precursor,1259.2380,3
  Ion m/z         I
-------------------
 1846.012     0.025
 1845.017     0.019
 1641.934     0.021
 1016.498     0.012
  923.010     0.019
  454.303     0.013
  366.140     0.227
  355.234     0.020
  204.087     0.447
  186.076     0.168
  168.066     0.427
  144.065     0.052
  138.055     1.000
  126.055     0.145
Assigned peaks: no ion series assigned
Proposed sequence: none found

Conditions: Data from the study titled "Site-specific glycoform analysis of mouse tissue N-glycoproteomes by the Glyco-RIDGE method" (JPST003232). Species: Mus musculus. Tissue proteins digested, glycopeptides enriched and desialylated (sialidase), optionally fractionated on ODS; analysed on monolithic column nanoLC with LTQ Orbitrap Velos, data-dependent HCD. The sample: material: pancreas. Proteolysis was carried out with trypsin. MS instrument: LTQ Orbitrap Velos.